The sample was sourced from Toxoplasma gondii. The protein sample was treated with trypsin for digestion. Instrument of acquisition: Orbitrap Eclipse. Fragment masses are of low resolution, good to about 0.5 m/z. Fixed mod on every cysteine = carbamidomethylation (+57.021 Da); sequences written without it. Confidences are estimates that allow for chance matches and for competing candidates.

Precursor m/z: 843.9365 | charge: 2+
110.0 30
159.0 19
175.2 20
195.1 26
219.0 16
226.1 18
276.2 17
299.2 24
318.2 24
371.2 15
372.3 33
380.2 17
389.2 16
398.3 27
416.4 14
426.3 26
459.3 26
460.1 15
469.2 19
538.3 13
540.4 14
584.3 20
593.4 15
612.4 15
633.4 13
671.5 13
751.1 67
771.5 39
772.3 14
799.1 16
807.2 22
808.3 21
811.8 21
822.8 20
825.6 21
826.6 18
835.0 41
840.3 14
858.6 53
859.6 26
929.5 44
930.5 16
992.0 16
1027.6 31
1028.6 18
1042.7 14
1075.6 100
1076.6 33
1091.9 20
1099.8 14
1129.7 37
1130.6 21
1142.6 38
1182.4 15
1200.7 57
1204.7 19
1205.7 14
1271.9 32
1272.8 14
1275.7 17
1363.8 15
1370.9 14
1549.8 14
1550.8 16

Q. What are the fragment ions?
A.
ion	m/z
y3 +PQK	372.3
y4 +S	459.3
y7 +PSQ	771.5
y8 +S	858.6
y9 +A	929.5
y10 +L	1042.7
y11 +S	1129.7
y12 +A	1200.7
y13 +A	1271.9
y14 +V	1370.9
b5	416.4
b4-H2O	299.2
b5-H2O	398.3
b6-H2O	469.2
b7-H2O	540.4
prec-H2O²⁺	835.0
y7 M+1	772.3
y8 M+1	859.6
y9 M+1	930.5
y11 M+1	1130.6
y13 M+1	1272.8

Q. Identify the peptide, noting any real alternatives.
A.
1. SAASVAASLASPSQSPQK	very strong, 99%

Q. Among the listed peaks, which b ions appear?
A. b5.

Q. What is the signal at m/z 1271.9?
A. m/z 1271.9 represents y13, namely the last 13 residues (AASLASPSQSPQK), charge 1+.

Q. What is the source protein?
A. WD domain, G-beta repeat-containing protein (TGME49_214200, S8ET28), residues 505 to 522.